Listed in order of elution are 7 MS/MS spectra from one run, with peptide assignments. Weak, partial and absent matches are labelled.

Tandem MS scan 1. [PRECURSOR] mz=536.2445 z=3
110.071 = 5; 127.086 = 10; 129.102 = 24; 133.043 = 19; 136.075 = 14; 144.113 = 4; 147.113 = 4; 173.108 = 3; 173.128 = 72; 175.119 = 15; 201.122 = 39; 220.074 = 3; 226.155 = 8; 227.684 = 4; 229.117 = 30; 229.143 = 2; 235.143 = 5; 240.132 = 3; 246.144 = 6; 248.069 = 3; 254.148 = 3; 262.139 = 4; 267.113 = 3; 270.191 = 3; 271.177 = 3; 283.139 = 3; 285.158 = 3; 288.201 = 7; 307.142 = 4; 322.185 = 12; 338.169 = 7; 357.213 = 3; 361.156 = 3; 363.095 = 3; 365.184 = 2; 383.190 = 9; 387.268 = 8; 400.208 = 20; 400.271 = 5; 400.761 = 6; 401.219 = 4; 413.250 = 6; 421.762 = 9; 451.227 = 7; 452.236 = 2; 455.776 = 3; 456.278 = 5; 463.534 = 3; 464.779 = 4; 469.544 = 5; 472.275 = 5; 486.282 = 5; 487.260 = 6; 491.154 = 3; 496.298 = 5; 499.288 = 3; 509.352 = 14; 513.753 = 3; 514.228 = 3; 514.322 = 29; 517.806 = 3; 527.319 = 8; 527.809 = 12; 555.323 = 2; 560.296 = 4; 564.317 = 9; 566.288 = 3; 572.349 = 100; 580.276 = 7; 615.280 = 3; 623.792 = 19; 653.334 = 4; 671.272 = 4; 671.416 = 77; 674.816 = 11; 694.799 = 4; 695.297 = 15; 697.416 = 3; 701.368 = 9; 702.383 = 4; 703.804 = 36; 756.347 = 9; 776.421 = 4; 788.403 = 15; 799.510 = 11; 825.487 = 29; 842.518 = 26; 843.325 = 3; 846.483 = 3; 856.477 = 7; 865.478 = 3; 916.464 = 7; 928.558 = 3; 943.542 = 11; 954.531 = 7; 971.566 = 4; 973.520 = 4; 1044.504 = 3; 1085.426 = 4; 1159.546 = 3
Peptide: SLC(+57.02)SDQQSHLEFR
Confidence: firm
Bonds covered: 11 of 12; Neutral mass: 1605.712 Da; Peptide ends: one end was not made by the enzyme
Fragment matches: 175.119 y1 +R, 322.185 y2 +F, 451.227 y3 +E, 564.317 y4 +L, 701.368 y5 +H, 788.403 y6 +S, 916.464 y7 +Q, 1044.504 y8 +Q, 1159.546 y9 +D, 580.276 y9^2, 623.792 y10^2 +S, 703.804 y11^2 +C(+57.02), 469.544 y11^3, 201.122 b2 +SL, 361.156 b3 +C(+57.02), 513.753 y8-H2O^2, 615.280 y10-NH3^2, 694.799 y11-H2O^2, 695.297 y11-NH3^2, 173.128 a2, 363.095 int C(+57.02)SD, 491.154 int C(+57.02)SDQ, 110.071 immonium H, 133.043 immonium C(cam)

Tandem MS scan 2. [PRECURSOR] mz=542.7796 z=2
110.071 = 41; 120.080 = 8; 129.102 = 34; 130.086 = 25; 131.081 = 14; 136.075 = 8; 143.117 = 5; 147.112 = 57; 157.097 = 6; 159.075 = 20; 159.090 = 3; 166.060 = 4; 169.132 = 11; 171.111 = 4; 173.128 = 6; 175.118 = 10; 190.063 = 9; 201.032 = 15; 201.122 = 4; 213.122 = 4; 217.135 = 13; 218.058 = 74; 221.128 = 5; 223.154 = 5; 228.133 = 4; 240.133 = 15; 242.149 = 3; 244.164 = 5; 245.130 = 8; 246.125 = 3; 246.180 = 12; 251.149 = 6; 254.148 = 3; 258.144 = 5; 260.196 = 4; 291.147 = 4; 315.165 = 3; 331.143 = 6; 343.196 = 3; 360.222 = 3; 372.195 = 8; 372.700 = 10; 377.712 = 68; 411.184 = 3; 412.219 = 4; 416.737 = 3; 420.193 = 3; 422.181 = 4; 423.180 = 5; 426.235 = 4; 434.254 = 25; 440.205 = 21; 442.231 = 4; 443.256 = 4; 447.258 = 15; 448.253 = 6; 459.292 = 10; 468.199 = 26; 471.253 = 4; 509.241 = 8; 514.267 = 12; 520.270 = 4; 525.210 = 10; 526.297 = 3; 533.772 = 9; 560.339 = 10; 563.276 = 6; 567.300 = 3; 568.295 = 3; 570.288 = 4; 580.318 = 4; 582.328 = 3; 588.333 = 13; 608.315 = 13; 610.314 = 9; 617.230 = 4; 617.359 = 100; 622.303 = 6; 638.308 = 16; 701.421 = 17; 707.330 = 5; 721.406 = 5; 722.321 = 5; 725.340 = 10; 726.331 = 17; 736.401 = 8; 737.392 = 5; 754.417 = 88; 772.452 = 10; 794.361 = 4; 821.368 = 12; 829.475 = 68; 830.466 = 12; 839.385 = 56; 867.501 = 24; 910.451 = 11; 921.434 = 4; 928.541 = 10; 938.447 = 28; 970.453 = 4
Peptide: GC(+57.02)IHGLSNVK
Confidence: firm
Bonds covered: 9 of 9; Neutral mass: 1083.545 Da; Peptide ends: one end was not made by the enzyme
Fragment matches: 147.112 y1 +K, 246.180 y2 +V, 360.222 y3 +N, 447.258 y4 +S, 560.339 y5 +L, 617.359 y6 +G, 754.417 y7 +H, 377.712 y7^2, 867.501 y8 +I, 434.254 y8^2, 514.267 y9^2 +C(+57.02), 218.058 b2 +GC(+57.02), 331.143 b3 +I, 468.199 b4 +H, 638.308 b6 +GL, 725.340 b7 +S, 839.385 b8 +N, 420.193 b8^2, 938.447 b9 +V, 129.102 y1-H2O, 130.086 y1-NH3, 343.196 y3-NH3, 736.401 y7-H2O, 737.392 y7-NH3, 707.330 b7-H2O, 821.368 b8-H2O, 411.184 b8-H2O^2, 190.063 a2, 440.205 a4, 610.314 a6, 910.451 a9, 533.772 p-H2O^2, 143.117 int GL-CO, 171.111 int GL, 173.128 int LS-CO, 201.122 int LS, 223.154 int IH-CO, 240.133 int GLS-H2O, 251.149 int IH, 258.144 int GLS, 315.165 int LSN, 110.071 immonium H

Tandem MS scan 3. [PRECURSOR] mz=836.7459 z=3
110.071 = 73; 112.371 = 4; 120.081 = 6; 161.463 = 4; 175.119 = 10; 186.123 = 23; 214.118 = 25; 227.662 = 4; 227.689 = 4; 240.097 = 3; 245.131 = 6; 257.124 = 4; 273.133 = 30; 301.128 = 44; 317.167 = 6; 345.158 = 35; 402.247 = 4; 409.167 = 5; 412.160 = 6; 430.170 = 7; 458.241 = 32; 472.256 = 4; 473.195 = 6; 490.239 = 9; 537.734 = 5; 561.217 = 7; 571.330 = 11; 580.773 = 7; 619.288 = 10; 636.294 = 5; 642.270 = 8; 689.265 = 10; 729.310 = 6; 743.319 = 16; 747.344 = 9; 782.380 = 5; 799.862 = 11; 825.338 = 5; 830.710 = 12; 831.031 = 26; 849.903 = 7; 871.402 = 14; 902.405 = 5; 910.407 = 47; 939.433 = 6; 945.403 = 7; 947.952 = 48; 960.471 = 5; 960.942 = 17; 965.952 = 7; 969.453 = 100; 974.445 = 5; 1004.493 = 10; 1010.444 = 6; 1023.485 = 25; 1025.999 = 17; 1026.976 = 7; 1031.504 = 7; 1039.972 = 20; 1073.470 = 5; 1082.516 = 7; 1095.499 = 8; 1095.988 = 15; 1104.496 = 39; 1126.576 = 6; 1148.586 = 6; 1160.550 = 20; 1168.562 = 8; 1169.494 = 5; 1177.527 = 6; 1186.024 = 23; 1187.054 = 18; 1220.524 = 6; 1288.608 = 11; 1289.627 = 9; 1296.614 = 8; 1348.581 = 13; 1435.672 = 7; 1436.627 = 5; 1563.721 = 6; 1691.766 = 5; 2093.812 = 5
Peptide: NVMLLPVGSADDGAHSQNEK(+43.01)LNR
Confidence: speculative
Neutral mass: 2507.216 Da
Fragment matches: 175.119 y1 +R, 402.247 y3 +LN, 1031.504 y8, 1168.562 y9 +H, 871.402 y16^2, 969.453 y18^2 +PV, 1025.999 y19^2 +L, 214.118 b2 +NV, 345.158 b3 +M, 458.241 b4 +L, 571.330 b5 +L, 960.471 y18-H2O^2, 960.942 y18-NH3^2, 186.123 a2, 317.167 a3, 110.071 immonium H

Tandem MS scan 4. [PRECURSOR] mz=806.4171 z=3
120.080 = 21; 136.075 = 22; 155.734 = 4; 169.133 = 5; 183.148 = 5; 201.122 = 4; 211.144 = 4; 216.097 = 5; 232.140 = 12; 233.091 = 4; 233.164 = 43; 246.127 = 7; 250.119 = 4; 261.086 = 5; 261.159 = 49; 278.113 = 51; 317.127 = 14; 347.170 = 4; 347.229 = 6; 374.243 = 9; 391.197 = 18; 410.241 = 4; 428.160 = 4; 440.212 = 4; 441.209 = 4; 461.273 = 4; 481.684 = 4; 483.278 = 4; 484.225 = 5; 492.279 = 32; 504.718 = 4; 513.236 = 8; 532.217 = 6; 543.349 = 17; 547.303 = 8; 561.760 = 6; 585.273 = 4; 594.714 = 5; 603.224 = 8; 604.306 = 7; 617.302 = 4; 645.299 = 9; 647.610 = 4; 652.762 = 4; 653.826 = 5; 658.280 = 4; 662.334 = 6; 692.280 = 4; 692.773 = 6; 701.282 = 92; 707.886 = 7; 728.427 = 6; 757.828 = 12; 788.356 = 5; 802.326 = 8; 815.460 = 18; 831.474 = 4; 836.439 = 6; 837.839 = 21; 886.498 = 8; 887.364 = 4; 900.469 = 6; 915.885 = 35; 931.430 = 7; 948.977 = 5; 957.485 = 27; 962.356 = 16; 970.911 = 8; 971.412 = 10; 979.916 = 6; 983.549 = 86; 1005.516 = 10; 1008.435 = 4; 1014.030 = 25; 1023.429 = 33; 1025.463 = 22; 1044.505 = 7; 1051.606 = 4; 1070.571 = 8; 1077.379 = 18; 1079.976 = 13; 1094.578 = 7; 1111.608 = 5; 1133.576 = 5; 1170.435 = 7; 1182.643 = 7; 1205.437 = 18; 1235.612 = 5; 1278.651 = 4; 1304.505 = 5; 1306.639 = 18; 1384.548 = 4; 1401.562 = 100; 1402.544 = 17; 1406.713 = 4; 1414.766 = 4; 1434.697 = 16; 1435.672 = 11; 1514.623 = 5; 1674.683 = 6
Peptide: YNILNQEQPLAQPASGQPVSLK and a sodium ion in place of a proton (+21.982 Da), position not fixed by the fragments
Confidence: good
Neutral mass: 2416.229 Da
Fragment matches: 347.229 y3 +SLK, 543.349 y5 +PV, 728.427 y7 +GQ, 815.460 y8 +S, 886.498 y9 +A, 983.549 y10 +P, 492.279 y10^2, 1111.608 y11 +Q, 1182.643 y12 +A, 836.439 y16^2, 900.469 y17^2 +Q, 957.485 y18^2 +N, 1014.030 y19^2 +L, 1070.571 y20^2 +I, 278.113 b2 +YN, 391.197 b3 +I, 1025.463 b8, 1235.612 b10 +PL, 1306.639 b11 +A, 1434.697 b12 +Q, 483.278 y10-H2O^2, 1094.578 y11-NH3, 547.303 y11-H2O^2, 948.977 y18-NH3^2, 1005.516 y19-NH3^2, 261.086 b2-NH3, 1008.435 b8-NH3, 250.119 a2, 1278.651 a11, 216.097 int ASG, 410.241 int QPLA, 441.209 int PASGQ, 136.075 immonium Y

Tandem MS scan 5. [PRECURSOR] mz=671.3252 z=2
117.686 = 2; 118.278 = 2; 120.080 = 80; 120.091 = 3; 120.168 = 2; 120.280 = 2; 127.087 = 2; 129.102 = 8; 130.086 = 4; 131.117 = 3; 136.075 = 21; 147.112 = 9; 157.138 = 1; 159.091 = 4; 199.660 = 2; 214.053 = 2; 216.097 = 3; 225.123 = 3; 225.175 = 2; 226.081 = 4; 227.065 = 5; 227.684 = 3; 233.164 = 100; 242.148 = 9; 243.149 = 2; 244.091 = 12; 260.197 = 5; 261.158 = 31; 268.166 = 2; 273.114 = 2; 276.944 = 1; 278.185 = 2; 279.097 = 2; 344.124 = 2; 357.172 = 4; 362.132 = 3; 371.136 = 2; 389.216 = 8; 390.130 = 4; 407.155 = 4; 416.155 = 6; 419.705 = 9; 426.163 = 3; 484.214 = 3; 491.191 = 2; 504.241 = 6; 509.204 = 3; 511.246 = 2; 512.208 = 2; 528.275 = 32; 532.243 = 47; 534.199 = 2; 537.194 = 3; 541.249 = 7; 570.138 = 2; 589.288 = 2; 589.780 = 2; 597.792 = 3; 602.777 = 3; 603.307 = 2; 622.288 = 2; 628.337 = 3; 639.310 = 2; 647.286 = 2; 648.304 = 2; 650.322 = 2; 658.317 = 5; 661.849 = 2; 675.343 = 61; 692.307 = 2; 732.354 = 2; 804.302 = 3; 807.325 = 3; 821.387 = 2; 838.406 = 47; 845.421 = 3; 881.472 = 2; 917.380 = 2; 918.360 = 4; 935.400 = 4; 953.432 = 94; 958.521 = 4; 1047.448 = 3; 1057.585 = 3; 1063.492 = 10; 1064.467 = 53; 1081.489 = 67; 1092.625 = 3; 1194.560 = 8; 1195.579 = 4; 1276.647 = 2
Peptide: FLQDYFD(-18.01)GNLK
Confidence: good
Bonds covered: 8 of 10; Neutral mass: 1340.636 Da
Fragment matches: 147.112 y1 +K, 260.197 y2 +L, 528.275 y5 +D(-18.01)GN, 675.343 y6 +F, 838.406 y7 +Y, 419.705 y7^2, 953.432 y8 +D, 1081.489 y9 +Q, 541.249 y9^2, 597.792 y10^2 +L, 261.158 b2 +FL, 389.216 b3 +Q, 504.241 b4 +D, 129.102 y1-H2O, 130.086 y1-NH3, 511.246 y5-NH3, 658.317 y6-NH3, 532.243 y9-H2O^2, 243.149 b2-H2O, 233.164 a2, 216.097 int QD-CO, 242.148 int LQ, 244.091 int QD, 279.097 int DY, 407.155 int QDY, 416.155 int FD(-18.01)GN, 426.163 int DYF, 120.080 immonium F, 136.075 immonium Y

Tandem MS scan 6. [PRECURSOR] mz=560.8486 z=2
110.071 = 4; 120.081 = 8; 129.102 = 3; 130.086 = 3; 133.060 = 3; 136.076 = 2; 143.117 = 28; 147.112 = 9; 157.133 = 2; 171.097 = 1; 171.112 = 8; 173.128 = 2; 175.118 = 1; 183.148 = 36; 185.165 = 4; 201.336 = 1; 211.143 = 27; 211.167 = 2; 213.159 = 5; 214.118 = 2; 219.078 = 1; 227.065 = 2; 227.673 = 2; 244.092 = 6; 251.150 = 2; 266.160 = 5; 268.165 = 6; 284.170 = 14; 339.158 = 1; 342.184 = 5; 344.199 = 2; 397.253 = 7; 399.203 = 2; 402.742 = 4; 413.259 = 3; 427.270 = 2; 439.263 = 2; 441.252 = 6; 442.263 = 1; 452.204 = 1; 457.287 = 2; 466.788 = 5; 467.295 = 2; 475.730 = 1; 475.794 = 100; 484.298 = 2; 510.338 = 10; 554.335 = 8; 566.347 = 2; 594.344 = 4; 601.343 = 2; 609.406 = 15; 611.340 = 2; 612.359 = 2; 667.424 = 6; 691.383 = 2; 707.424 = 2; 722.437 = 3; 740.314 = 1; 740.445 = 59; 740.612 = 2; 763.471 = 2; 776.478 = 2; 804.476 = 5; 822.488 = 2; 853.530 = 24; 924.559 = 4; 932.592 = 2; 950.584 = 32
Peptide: GLPLMVIIHK
Confidence: firm
Bonds covered: 8 of 9; Neutral mass: 1119.683 Da; Peptide ends: one end was not made by the enzyme
Fragment matches: 147.112 y1 +K, 284.170 y2 +H, 397.253 y3 +I, 510.338 y4 +I, 609.406 y5 +V, 740.445 y6 +M, 853.530 y7 +L, 427.270 y7^2, 950.584 y8 +P, 475.794 y8^2, 171.112 b2 +GL, 268.165 b3 +P, 129.102 y1-H2O, 130.086 y1-NH3, 266.160 y2-H2O, 143.117 a2, 183.148 int LP-CO, 185.165 int VI-CO, 211.143 int LP, 213.159 int VI, 251.150 int IH, 342.184 int PLM, 344.199 int LMV, 441.252 int PLMV, 554.335 int PLMVI, 110.071 immonium H

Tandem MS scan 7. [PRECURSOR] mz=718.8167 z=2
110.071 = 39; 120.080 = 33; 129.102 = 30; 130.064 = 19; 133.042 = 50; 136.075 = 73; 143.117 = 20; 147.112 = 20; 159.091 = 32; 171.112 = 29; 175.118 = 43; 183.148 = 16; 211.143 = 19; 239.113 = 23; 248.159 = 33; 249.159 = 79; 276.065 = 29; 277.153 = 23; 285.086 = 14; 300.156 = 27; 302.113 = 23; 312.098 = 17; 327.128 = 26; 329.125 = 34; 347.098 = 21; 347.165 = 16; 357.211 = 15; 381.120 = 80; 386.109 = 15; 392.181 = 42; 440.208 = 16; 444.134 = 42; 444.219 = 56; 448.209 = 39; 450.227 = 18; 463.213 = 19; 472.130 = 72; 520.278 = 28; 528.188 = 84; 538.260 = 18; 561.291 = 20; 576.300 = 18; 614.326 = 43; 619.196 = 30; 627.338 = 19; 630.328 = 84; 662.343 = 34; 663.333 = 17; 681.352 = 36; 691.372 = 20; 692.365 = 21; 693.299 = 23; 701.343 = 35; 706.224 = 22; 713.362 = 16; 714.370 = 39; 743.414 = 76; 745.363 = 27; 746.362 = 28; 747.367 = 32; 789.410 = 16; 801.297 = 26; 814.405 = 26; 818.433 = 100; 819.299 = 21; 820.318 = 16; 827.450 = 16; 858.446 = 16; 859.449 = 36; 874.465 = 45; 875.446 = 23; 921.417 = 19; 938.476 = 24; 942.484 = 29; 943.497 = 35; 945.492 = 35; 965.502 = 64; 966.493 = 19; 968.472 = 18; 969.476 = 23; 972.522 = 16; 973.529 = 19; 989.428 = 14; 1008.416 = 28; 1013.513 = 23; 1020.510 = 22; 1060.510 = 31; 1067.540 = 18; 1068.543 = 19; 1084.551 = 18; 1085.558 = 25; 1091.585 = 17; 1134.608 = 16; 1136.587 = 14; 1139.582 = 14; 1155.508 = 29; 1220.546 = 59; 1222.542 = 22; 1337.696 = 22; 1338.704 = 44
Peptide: C(+39.99)PAC(+57.02)FVGTITGDR
Confidence: fair
Neutral mass: 1435.619 Da
Fragment matches: 175.118 y1 +R, 347.165 y3 +GD, 448.209 y4 +T, 561.291 y5 +I, 662.343 y6 +T, 818.433 y8 +VG, 965.502 y9 +F, 312.098 b3 +C(+39.99)PA, 472.130 b4 +C(+57.02), 619.196 b5 +F, 444.134 a4, 120.080 immonium F, 133.042 immonium C(cam)

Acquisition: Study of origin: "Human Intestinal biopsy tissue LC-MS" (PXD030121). In terms of species, the sample is from Homo sapiens. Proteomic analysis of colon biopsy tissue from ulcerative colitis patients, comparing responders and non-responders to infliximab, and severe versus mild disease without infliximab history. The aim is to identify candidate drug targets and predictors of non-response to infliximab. Biopsy ground in liquid nitrogen, TCA/acetone precipitation, urea solubilisation, reduction/alkylation, trypsin digestion; EASY-nLC 1200 nanoflow LC, Orbitrap Exploris 480, label-free. Sample details: material: colon biopsy tissue; clinical group: severe ulcerative colitis; treatment: none (no infliximab history). Digestion was done with trypsin. Spectra were acquired by HCD fragmentation; the instrument was Orbitrap Exploris 480.